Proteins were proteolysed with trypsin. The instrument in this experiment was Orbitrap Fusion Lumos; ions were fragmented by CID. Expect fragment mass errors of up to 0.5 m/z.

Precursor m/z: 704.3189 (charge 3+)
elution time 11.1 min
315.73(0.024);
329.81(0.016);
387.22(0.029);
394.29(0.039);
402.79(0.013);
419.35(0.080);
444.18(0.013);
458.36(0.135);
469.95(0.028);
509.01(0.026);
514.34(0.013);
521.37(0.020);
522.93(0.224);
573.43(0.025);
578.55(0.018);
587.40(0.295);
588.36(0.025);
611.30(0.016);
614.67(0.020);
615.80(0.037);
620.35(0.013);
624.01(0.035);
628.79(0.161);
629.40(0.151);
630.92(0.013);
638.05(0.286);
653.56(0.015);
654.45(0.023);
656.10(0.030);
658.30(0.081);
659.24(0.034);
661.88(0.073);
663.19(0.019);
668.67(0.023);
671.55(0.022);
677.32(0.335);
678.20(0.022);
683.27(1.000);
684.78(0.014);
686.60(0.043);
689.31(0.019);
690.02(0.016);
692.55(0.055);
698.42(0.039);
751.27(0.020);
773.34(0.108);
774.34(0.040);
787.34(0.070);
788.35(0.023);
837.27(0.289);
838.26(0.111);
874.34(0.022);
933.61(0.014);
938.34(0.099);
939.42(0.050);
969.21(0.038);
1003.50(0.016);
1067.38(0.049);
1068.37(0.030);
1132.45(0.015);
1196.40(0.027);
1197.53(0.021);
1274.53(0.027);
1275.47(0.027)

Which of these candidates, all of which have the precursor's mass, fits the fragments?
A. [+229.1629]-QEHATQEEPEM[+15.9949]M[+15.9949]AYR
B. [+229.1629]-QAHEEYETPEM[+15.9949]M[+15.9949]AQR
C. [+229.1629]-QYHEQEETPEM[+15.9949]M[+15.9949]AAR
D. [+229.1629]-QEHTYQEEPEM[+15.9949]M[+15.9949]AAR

Choice C ([+229.1629]-QYHEQEETPEM[+15.9949]M[+15.9949]AAR). Totals of matched b and y ions: 3 for A, 5 for B, 22 for C and 12 for D.

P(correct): 0.99
Peak annotations: 394.29 -> b4++, 419.35 -> y7++, 458.36 -> b5++, 469.95 -> y8++, 522.93 -> b6++, 587.40 -> b7++, 628.79 -> b8-H2O++, 638.05 -> b8++, 658.30 -> b3, 659.24 -> b3 13C, 677.32 -> b9-H2O++, 787.34 -> b4, 788.35 -> b4 13C, 837.27 -> y7, 838.26 -> y7 13C, 938.34 -> y8, 939.42 -> y8 13C, 1067.38 -> y9, 1068.37 -> y9 13C, 1196.40 -> y10, 1197.53 -> y10 13C, 1274.53 -> b8, 1275.47 -> b8 13C